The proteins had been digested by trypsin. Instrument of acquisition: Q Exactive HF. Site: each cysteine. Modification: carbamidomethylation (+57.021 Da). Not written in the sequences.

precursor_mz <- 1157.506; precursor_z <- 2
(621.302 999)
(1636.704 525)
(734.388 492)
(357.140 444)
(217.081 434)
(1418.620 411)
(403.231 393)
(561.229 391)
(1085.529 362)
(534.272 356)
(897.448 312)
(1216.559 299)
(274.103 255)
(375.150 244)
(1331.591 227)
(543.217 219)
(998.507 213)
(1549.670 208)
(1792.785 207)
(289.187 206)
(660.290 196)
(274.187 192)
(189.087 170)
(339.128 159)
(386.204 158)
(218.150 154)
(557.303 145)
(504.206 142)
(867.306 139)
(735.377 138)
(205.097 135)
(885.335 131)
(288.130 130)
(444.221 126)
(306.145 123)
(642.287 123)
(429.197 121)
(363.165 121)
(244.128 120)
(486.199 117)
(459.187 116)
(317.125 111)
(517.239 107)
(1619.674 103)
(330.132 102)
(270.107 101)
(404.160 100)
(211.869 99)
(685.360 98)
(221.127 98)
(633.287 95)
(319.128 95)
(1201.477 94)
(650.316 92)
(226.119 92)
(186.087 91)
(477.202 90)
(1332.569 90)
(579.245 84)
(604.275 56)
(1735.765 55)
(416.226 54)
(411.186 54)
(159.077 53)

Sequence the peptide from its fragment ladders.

The precursor m/z of 1157.506 at charge 2+ translates to a neutral mass of 2312.997 Da.

y fragments, read from the C-terminus, starting with one water and one proton (19.018):
y2 218.150: +199.132 = a gap that may be A + K (this step gives no order)
y3 289.187: +71.037 = A
y4 403.231: +114.044 = N
y5 534.272: +131.041 = M
y6 621.302: +87.030 = S
y7 734.388: +113.086 = L/I
y8 897.448: +163.060 = Y
y9 998.507: +101.059 = T
y10 1085.529: +87.022 = S
y11 1216.559: +131.030 = M
y12 1331.591: +115.032 = D
y13 1418.620: +87.029 = S
y14 1549.670: +131.050 = M
y15 1636.704: +87.034 = S
y16 1735.765: +99.061 = V
y17 1792.785: +57.020 = G
End of the y ladder to MH+: 521.22 = an unassigned stretch

b series, read from the N-terminus, starting from a proton (1.007):
b2 217.081: +216.074 = a gap that may be D + T, or E + S (this step gives no order)
b3 274.103: +57.022 = G
b4 375.150: +101.047 = T
b6 579.245: +204.095 = a gap that may be F + G (this step gives no order)

Given the precursor mass, the b ion at 375.150 and the y ion at 1792.785 break bonds that are 147.08 apart: F

These singly charged ions give only part of the sequence: [gap 216.074]GTFGVSMSDMSTYLSMNA[gap 199.132]. Leu and Ile weigh the same, so both are written L.

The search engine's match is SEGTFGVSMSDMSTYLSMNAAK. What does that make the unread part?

216.074 Da is SE, whose residues add up to 216.075.
199.132 Da is AK, whose residues add up to 199.132.
Its calculated mass is 2312.996 Da, and the precursor gives 2312.997.

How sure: confident
Identified fragments:
159.077 GT internal
186.087 NA internal
189.087 a2+
205.097 FG internal
217.081 b2+
218.150 y2+
226.119 GVS-H2O internal
244.128 GVS internal
274.103 b3+
289.187 y3+
306.145 GTF internal
317.125 MNA internal
357.140 b4-H2O+
363.165 GTFG internal
375.150 b4+
386.204 y4-NH3+
403.231 y4+
404.160 SMNA internal
504.206 b5-H2O+
517.239 y5-NH3+
534.272 y5+
561.229 b6-H2O+
579.245 b6+
604.275 y6-NH3+
621.302 y6+
660.290 b7-H2O+
734.388 y7+
897.448 y8+
998.507 y9+
1085.529 y10+
1216.559 y11+
1331.591 y12+
1418.620 y13+
1549.670 y14+
1619.674 y15-NH3+
1636.704 y15+
1735.765 y16+
1792.785 y17+